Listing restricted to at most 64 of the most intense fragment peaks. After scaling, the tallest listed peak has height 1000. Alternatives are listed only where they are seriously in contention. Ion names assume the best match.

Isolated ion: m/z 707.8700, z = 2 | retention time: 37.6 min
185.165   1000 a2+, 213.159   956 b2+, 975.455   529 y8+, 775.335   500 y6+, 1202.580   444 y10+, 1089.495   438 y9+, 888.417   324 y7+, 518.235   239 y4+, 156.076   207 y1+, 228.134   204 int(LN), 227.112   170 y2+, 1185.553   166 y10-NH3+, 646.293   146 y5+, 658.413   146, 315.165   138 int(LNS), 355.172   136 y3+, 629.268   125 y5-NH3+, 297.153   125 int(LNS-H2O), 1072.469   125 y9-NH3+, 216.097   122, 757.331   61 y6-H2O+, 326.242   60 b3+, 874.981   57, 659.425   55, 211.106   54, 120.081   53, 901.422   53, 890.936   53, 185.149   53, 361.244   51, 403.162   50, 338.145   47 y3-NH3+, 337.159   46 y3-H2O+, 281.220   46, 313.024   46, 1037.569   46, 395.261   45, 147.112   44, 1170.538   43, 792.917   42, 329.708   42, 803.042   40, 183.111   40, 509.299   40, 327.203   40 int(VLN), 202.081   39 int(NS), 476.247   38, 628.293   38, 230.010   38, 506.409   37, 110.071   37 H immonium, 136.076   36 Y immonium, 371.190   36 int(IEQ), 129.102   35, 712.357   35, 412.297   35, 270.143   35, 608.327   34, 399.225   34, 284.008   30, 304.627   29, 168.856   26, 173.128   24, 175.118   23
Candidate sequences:
#1 IVLNSIEQYQAH: confident, 99%
Modified residues: none
Formula: C63H99N17O20
Calculated monoisotopic mass: 1413.7252 Da
Protein: Zinc finger protein 346 (ZNF346, Q9UL40)
Position in protein: 246-257
Neutral mass: 1413.725 Da
Order taken from the database: I1-V2

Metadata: Sampled organism(s): Homo sapiens. Ion dissociation was performed by HCD.